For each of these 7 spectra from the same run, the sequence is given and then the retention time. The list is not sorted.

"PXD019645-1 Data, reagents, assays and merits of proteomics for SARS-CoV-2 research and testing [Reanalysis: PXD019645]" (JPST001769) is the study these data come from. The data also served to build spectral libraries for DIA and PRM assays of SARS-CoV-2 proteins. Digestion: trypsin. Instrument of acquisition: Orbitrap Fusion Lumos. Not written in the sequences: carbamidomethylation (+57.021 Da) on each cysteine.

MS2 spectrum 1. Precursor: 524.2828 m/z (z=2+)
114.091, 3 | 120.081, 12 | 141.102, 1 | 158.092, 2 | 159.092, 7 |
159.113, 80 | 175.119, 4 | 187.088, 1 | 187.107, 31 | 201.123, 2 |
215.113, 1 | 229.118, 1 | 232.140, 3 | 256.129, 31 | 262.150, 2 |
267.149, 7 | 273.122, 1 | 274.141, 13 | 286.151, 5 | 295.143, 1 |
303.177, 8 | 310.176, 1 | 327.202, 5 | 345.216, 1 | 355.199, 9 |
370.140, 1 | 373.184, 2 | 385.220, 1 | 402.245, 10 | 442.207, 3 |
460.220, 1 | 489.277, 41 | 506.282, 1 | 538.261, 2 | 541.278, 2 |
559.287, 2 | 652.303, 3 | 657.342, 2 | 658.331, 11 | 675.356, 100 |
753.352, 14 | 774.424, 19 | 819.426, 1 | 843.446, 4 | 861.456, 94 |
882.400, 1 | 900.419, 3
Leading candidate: SVSVWSVAGR
Certainty: very strong
Lower-ranked matches: none
Assigned peaks: 675.356 y6, 861.456 y8, 159.113 a2, 489.277 y5, 187.107 b2, 256.129 b3-H2O, 774.424 y7, 274.141 b3, 658.331 y6-NH3, 402.245 y4, 355.199 b4-H2O, 303.177 y3, 159.092 W immonium, 286.151 y3-NH3, 175.119 y1, 843.446 y8-H2O, 232.140 y2, 657.342 y6-H2O, 373.184 internal SVW, 541.278 b5-H2O, 559.287 b5, 158.092 y1-NH3, 460.220 internal SVWS, 215.113 y2-NH3, 385.220 y4-NH3
Recorded at 9.5 min

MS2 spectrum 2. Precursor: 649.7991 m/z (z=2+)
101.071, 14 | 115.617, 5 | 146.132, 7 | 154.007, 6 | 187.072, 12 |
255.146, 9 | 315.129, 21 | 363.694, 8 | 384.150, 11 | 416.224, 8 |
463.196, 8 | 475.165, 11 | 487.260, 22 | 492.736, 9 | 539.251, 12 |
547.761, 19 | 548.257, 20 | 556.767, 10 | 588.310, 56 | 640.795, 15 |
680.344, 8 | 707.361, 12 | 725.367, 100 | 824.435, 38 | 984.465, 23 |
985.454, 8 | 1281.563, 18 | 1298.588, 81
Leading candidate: GEQCVHTASGPR
Certainty: very strong
Lower-ranked matches: none
Assigned peaks: 725.367 y7, 1298.588 precursor, 588.310 y6, 824.435 y8, 984.465 y9, 487.260 y5, 315.129 b3, 548.257 y10-NH3++, 547.761 y10-H2O++, 640.795 precursor-H2O++, 101.071 Q immonium, 187.072 b2, 707.361 y7-H2O, 475.165 b4, 556.767 y10++, 492.736 y9++, 255.146 y2-NH3, 416.224 y4
Recorded at 2.7 min

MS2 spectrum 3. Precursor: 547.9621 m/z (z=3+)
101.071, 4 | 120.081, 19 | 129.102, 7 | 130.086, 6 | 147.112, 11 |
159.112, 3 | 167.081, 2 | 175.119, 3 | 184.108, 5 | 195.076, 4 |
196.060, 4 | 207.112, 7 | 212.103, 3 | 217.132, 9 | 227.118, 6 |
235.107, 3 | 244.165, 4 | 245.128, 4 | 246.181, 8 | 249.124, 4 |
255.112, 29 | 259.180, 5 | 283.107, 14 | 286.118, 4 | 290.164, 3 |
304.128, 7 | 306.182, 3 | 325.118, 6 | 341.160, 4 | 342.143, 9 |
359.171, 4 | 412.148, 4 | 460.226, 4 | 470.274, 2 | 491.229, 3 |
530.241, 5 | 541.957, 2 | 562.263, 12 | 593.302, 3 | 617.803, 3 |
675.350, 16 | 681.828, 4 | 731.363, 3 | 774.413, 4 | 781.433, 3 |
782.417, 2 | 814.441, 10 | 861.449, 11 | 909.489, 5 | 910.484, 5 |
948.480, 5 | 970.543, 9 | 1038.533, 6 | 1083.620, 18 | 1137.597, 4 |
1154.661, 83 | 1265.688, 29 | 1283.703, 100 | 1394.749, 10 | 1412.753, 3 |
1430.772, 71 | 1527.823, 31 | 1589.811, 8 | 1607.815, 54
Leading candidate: NPFEAIRPGSAQQVK
Certainty: very strong
Lower-ranked matches: none
Assigned peaks: 1283.703 y12, 1154.661 y11, 1430.772 y13, 1527.823 y14, 1265.688 y12-H2O, 120.081 F immonium, 1083.620 y10, 147.112 y1, 814.441 y8, 217.132 internal PF-CO, 342.143 b3-NH3, 970.543 y9, 246.181 y2, 129.102 y1-H2O, 130.086 y1-NH3, 184.108 a2, 101.071 Q immonium, 245.128 internal PF, 195.076 b2-NH3, 359.171 b3, 341.160 b3-H2O, 212.103 b2, 1412.753 y13-H2O, 470.274 internal EAIR, 541.957 precursor-H2O+++
Recorded at 7.3 min

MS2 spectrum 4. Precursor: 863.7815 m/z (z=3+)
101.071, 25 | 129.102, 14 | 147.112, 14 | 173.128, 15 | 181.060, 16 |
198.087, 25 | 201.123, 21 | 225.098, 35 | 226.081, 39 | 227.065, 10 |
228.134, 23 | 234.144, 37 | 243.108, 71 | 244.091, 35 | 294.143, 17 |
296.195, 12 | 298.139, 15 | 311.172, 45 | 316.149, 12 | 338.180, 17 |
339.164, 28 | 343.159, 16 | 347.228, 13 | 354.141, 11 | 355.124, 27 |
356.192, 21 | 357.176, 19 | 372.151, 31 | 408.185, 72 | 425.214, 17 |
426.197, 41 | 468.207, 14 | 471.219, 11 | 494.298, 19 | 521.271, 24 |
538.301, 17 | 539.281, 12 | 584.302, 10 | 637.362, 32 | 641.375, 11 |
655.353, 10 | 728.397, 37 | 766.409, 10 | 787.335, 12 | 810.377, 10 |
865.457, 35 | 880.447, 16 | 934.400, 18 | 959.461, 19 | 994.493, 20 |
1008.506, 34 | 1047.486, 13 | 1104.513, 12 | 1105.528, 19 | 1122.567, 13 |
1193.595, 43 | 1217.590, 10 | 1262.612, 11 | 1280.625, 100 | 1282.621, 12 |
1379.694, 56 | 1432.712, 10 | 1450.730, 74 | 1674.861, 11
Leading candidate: QNISLVQDQLAVSAQEHSFFLSK
Certainty: very strong
Lower-ranked matches: none
Assigned peaks: 1280.625 y11, 1450.730 y13, 243.108 b2, 1379.694 y12, 1193.595 y10, 426.197 b4-NH3, 226.081 b2-NH3, 728.397 y6, 234.144 y2, 225.098 b2-H2O, 865.457 y7, 244.091 internal QD, 1008.506 b9-H2O, 637.362 b6-H2O, 372.151 internal QDQ, 339.164 b3-NH3, 101.071 a1, 228.134 internal NI, 356.192 b3, 201.123 internal IS, 994.493 y8, 357.176 internal DQL, 1105.528 y9-NH3, 494.298 y4, 959.461 y17-NH3++, 425.214 b4-H2O, 338.180 b3-H2O, 538.301 b5-H2O, 343.159 internal VQD, 880.447 b8-H2O, 173.128 internal IS-CO, 147.112 y1, 129.102 y1-H2O, 1122.567 y9, 347.228 y3, 539.281 b5-NH3, 1262.612 y11-H2O, 354.141 internal EHS, 471.219 internal VQDQ, 1674.861 y15-NH3, 1432.712 y13-H2O, 766.409 b7-NH3
Recorded at 13.4 min

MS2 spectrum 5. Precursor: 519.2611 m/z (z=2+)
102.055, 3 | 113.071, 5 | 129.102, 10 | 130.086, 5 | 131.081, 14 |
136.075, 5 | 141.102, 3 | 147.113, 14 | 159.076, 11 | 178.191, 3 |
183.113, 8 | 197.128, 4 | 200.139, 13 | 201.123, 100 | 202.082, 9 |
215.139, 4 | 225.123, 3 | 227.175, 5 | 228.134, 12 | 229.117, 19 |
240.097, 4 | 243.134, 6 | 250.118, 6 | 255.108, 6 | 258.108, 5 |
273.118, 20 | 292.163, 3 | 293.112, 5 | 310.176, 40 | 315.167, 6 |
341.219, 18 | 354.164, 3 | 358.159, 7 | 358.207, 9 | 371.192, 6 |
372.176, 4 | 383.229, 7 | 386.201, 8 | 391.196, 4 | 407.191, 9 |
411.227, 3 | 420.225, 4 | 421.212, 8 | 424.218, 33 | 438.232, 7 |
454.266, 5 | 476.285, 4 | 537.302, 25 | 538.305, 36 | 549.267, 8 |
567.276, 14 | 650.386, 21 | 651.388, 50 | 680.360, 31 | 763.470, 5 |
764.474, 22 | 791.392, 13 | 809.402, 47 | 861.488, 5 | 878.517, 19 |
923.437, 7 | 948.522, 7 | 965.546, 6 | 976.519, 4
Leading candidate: DLELEQYK
Certainty: very strong
Lower-ranked matches: none
Assigned peaks: 201.123 a2, 809.402 y6, 310.176 y2, 680.360 y5, 229.117 b2, 567.276 y4, 147.113 y1, 791.392 y6-H2O, 129.102 y1-H2O, 549.267 y4-H2O, 438.232 y3, 358.159 b3, 371.192 internal LEQ, 136.075 Y immonium, 130.086 y1-NH3, 420.225 y3-H2O, 372.176 internal ELE, 292.163 y2-H2O, 354.164 internal ELE-H2O, 102.055 E immonium
Recorded at 9.1 min

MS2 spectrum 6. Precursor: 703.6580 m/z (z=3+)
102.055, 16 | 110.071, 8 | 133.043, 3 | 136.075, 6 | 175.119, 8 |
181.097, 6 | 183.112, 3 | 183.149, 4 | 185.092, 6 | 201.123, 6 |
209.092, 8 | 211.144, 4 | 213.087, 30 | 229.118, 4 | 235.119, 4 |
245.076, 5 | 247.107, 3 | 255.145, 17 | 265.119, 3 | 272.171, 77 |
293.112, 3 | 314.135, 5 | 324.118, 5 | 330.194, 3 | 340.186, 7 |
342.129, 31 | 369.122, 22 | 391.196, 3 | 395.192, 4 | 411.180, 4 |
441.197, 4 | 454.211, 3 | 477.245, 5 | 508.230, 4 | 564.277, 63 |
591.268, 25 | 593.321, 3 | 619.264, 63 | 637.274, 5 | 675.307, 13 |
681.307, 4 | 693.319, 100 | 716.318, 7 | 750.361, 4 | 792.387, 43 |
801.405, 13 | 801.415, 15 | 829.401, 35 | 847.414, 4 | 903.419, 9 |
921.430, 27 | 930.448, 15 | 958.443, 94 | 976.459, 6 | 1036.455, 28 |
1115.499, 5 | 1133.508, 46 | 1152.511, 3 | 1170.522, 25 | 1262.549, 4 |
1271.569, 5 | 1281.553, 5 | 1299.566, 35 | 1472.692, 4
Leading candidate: EPCLHPLEPDEVEYEPR
Certainty: very strong
Lower-ranked matches: none
Assigned peaks: 693.319 y5, 958.443 b8-H2O, 272.171 y2, 564.277 y4, 619.264 b5-H2O, 1133.508 y9, 792.387 y6, 1299.566 b11-H2O, 829.401 b7-H2O, 342.129 internal EPD, 213.087 internal PD, 1036.455 y8, 921.430 y7, 1170.522 b10-H2O, 369.122 b3-H2O, 255.145 y2-NH3, 102.055 a1, 675.307 y5-H2O, 903.419 y7-H2O, 110.071 H immonium, 209.092 b2-H2O, 175.119 y1, 340.186 internal PLE, 716.318 b6-H2O, 201.123 internal EV-CO, 136.075 Y immonium, 185.092 internal PD-CO, 976.459 b8, 477.245 internal HPLE, 637.274 b5, 245.076 internal DE, 324.118 internal EPD-H2O, 1115.499 y9-H2O, 183.149 internal PL-CO, 229.118 internal EV, 411.180 internal CLH, 1472.692 y12, 847.414 b7, 1262.549 y10, 441.197 internal PDEV, 235.119 internal HP, 211.144 internal PL, 508.230 internal PCLH, 681.307 internal PLEPDE, 133.043 C(cam) immonium, 293.112 internal EY, 265.119 internal EY-CO
Recorded at 9.9 min

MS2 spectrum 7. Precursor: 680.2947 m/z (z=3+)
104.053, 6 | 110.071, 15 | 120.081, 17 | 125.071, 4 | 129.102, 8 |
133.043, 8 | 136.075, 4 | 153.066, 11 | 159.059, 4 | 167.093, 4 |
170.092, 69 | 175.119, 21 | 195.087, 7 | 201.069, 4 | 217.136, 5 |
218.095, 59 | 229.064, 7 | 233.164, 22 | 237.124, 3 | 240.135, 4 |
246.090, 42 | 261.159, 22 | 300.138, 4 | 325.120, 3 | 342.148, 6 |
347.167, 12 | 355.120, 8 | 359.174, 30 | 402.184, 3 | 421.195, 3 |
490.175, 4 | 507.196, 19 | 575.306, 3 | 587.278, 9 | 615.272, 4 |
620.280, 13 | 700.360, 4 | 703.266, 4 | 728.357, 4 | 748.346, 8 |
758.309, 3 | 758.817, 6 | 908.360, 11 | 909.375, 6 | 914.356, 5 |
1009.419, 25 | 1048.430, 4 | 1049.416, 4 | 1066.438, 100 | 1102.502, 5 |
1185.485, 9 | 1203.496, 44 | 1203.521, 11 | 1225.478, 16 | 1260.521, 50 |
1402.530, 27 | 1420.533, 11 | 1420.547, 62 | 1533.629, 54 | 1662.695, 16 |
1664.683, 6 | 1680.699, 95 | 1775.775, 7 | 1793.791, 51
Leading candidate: NMIFLCGHGTCQLCGDR
Certainty: very strong
Lower-ranked matches: none
Assigned peaks: 1066.438 y9, 1680.699 y14, 1420.547 y12, 218.095 a2, 1533.629 y13, 1793.791 y15, 1260.521 y11, 1203.496 y10, 246.090 b2, 359.174 b3, 1402.530 y12-H2O, 1009.419 y8, 233.164 internal IF-CO, 261.159 internal IF, 175.119 y1, 507.196 y4, 120.081 F immonium, 1662.695 y14-H2O, 110.071 H immonium, 620.280 y5, 347.167 y3, 1185.485 y10-H2O, 748.346 y6, 133.043 C(cam) immonium, 355.120 internal CGH, 195.087 internal GH, 229.064 b2-NH3, 1775.775 y15-H2O, 104.053 M immonium, 342.148 b3-NH3, 758.817 y13-H2O++ iso1, 1048.430 y9-H2O, 490.175 y4-NH3, 167.093 internal GH-CO, 1049.416 y9-NH3, 758.309 y13-H2O++
Recorded at 9.4 min